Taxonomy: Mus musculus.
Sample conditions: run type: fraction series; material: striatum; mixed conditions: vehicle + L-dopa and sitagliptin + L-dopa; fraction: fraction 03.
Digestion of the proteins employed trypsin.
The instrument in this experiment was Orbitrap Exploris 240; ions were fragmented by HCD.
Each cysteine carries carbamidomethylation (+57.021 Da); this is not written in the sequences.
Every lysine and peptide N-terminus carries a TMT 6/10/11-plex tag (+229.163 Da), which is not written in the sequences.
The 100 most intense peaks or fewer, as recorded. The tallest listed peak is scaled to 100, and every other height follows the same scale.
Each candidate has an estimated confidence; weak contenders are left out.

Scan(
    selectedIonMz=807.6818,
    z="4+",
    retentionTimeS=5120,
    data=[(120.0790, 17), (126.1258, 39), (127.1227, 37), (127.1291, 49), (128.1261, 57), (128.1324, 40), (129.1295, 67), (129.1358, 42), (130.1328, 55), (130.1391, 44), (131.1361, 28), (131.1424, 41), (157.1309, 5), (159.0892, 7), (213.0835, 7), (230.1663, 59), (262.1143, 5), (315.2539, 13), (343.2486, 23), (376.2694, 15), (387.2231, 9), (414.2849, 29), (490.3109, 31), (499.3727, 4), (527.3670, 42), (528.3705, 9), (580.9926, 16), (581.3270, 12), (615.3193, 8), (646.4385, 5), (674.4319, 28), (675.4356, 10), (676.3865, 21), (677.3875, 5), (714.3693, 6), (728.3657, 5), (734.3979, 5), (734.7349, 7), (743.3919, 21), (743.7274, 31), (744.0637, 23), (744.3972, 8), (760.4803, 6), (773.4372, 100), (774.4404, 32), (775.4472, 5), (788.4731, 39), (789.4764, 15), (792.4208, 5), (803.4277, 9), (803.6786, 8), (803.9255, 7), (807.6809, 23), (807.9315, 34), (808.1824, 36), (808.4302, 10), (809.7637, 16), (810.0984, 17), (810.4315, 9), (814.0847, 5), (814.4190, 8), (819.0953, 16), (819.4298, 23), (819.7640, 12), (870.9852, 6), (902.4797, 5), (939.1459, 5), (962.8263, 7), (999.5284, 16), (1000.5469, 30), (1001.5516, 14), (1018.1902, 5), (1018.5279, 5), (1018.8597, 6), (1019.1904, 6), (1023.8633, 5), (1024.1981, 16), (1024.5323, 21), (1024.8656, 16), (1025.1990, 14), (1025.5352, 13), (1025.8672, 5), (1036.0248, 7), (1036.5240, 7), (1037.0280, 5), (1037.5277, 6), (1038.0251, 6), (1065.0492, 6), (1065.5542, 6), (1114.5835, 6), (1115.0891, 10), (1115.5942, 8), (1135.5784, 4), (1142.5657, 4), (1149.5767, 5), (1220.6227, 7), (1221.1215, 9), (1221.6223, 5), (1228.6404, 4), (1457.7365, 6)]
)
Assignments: 376.2694 y(1) +K, 490.3109 y(2) +N, 676.3865 y(3) +W, 773.4372 y(4) +P, 387.2231 y(4)(2+), 902.4797 y(5) +E, 999.5284 y(6) +P, 870.9852 y(10)(2+), 580.9926 y(10)(3+), 1065.0492 y(13)(2+) +SWD, 1114.5835 y(14)(2+) +V, 743.3919 y(14)(3+), 1220.6227 y(16)(2+) +PD, 343.2486 b(1) +L, 414.2849 b(2) +A, 527.3670 b(3) +L, 674.4319 b(4) +F, 788.4731 b(5) +N, 1000.5469 b(7) +PD, 1115.0891 b(15)(2+), 819.0953 b(17)(3+) +PE, 315.2539 a(1), 499.3727 a(3), 646.4385 a(4), 760.4803 a(5), 803.4277 p-17(4+), 807.6809 p(4+), 213.0835 internal-PD, 262.1143 internal-FN, 120.0790 F immonium, 159.0892 W immonium, 230.1663 tag ion, 126.1258 reporter ion, 127.1227 reporter ion, 127.1291 reporter ion, 128.1261 reporter ion, 128.1324 reporter ion, 129.1295 reporter ion, 129.1358 reporter ion, 130.1328 reporter ion, 130.1391 reporter ion, 131.1361 reporter ion, 131.1424 reporter ion, 528.3705 b(3) 13C, 581.3270 y(10)(3+) 13C, 675.4356 b(4) 13C, 677.3875 y(3) 13C, 743.7274 y(14)(3+) 13C, 744.0637 y(14)(3+) 13C2, 744.3972 y(14)(3+) 13C3, 774.4404 y(4) 13C, 775.4472 y(4) 13C2, 789.4764 b(5) 13C, 803.6786 p-17(4+) 13C, 803.9255 p-17(4+) 13C2, 807.9315 p(4+) 13C, 808.1824 p(4+) 13C2, 808.4302 p(4+) 13C3, 819.4298 b(17)(3+) 13C, 819.7640 b(17)(3+) 13C2, 1001.5516 b(7) 13C, 1065.5542 y(13)(2+) 13C, 1115.5942 b(15)(2+) 13C, 1221.1215 y(16)(2+) 13C, 1221.6223 y(16)(2+) 13C2
Ranked matches:
1. LALFNPDVSWDRKNNPEPWNK	high
Modifications: only the fixed ones
Mass error: -15.9 ppm
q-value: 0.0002
Protein: Cytochrome c oxidase subunit NDUFA4 (Ndufa4, Q62425)
Position in protein: 36-56
Residues the ladder does not order: P6-D7, S9-D11, R12-N15